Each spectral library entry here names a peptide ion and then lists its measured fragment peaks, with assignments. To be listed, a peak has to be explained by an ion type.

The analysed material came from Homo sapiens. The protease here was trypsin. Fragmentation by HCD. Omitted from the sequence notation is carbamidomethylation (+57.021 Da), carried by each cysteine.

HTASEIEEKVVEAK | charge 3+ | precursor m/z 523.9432
102.055 219 immonium E
110.071 457 immonium H
129.102 999 y1-H2O
130.086 188 y1-NH3
147.112 296 y1
201.123 158 y2-NH3
218.149 244 y2
239.113 129 b2
446.259 64 y4
517.938 155 p-H2O³⁺
526.227 133 b5
545.334 107 y5
639.307 61 b6
750.338 71 b7-H2O
Certainty: 99%

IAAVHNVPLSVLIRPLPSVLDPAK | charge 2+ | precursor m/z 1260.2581
110.072 108 immonium H
147.113 66 y1
185.129 76 b2
200.140 87 y2-H2O
252.110 111 HN internal
256.166 139 b3
315.203 510 y3
351.179 157 VHN internal
430.231 61 y4
464.298 119 a5
492.294 255 b5
578.343 62 a6
606.337 580 b6
677.410 179 a7
705.405 999 b7
826.470 78 y8
1036.610 66 y10
1083.146 248 y20²⁺
1103.162 738 b21²⁺
1132.681 72 y21²⁺
1251.256 76 p-H2O²⁺
1251.751 219 p-NH3²⁺
1418.874 64 y13
1500.918 331 y14-NH3
1815.116 692 y17
1914.181 81 y18
2028.229 90 y19
2205.323 64 b21
Certainty: 99%

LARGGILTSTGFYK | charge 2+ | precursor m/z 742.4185
120.081 720 immonium F
129.102 790 y1-H2O
130.086 355 y1-NH3
136.076 846 immonium Y
147.113 710 y1
310.176 961 y2
457.243 160 y3
514.260 233 y4
615.317 163 y5
681.445 193 b7
702.345 212 y6
733.413 277 p-H2O²⁺
782.490 206 b8
803.390 151 y7
970.586 170 b10
1027.594 760 b11
1143.613 176 y11
1146.661 600 a12
1174.657 999 b12
1309.720 310 a13
1337.717 498 b13
Certainty: 99%

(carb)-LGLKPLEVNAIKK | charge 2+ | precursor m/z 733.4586
129.102 883 a1
130.086 61 y1-NH3
147.113 108 y1
157.097 48 b1
214.119 244 b2
242.186 81 LK internal
257.198 34 y2-H2O
275.207 136 y2
299.207 161 a3
327.202 107 b3
570.360 120 y10²⁺
624.335 69 PLEVNA internal
724.948 113 p-NH3²⁺
801.487 32 y7
993.614 35 y9-H2O
994.599 49 y9-NH3
1011.620 999 y9
1139.715 111 y10
Certainty: 99%